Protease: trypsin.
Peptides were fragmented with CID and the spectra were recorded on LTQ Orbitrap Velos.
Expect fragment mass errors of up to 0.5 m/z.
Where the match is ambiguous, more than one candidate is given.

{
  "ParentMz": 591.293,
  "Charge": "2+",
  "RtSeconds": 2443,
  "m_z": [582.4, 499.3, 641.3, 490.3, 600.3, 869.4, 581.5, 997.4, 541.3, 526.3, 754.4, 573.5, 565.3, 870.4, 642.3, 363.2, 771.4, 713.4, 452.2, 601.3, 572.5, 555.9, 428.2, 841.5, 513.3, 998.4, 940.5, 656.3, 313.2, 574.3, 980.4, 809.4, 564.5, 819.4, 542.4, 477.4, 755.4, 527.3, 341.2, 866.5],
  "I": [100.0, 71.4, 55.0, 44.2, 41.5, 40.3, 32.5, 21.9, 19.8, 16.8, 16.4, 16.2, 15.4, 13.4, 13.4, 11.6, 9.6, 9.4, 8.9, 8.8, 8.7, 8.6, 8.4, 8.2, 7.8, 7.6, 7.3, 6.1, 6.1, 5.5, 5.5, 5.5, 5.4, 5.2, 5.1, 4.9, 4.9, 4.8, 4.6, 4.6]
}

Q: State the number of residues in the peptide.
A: 10 amino acid residues.

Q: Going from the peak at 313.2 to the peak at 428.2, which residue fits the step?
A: Delta = 115.0; match: aspartate (D) (residue mass 115.0).

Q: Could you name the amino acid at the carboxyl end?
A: R, that is, arginine.

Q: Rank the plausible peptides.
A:
1. ALQDIDYTSR | 99%

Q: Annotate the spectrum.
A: 313.2 -> b3 | 363.2 -> y3 | 428.2 -> b4 | 490.3 -> y8-18^2 | 499.3 -> y8^2 | 513.3 -> a5 | 526.3 -> y4 | 527.3 -> y4 iso1 | 541.3 -> b5 | 542.4 -> b5 iso1 | 555.9 -> y9^2 | 582.4 -> prec-18^2 | 641.3 -> y5 | 642.3 -> y5 iso1 | 656.3 -> b6 | 754.4 -> y6 | 755.4 -> y6 iso1 | 819.4 -> b7 | 869.4 -> y7 | 870.4 -> y7 iso1 | 980.4 -> y8-17 | 997.4 -> y8 | 998.4 -> y8 iso1

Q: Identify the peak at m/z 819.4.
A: m/z: 819.4 | Ion: b7 | Description: the first 7 residues (ALQDIDY), charge 1+